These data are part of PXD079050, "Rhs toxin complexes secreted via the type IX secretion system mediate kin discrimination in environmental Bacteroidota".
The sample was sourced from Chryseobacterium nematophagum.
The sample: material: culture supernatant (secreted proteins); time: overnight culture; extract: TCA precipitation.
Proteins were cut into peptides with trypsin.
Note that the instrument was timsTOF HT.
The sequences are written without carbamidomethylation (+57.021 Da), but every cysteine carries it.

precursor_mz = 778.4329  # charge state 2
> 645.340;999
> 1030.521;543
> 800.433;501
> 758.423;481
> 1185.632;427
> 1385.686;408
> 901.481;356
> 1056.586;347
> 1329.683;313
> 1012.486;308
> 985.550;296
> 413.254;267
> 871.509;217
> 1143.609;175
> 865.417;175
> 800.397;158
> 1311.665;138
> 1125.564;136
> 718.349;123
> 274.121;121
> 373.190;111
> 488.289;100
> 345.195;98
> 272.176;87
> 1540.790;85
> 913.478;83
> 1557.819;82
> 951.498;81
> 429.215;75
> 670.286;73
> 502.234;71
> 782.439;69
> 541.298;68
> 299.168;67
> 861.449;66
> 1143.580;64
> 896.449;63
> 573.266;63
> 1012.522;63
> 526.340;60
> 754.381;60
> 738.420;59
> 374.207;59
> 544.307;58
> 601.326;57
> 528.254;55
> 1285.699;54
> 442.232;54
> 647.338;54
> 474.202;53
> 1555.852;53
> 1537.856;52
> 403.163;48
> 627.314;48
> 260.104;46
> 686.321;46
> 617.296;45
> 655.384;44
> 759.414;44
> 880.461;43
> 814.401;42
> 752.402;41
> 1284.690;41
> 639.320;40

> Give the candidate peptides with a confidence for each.
#1 LIWIETPTNPLMK (confident)

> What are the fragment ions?
488.289 (y4), 800.433 (y7), 901.481 (y8), 1030.521 (y9), 1143.609 (y10), 1329.683 (y11), 413.254 (b3), 526.340 (b4), 655.384 (b5), 374.207 (y3-NH3), 1012.522 (y9-H2O), 1311.665 (y11-H2O), 738.420 (b6-H2O), 1555.852 (precursor), 429.215 (internal-WIE)
Looks chimeric with: MQLPQIKDEVSIAQIMTYPK, 3+, precursor 778.41. Ions: 260.104 (b2), 373.190 (b3), 639.320 (y5), 752.402 (y6), 880.461 (y7), 951.498 (y8)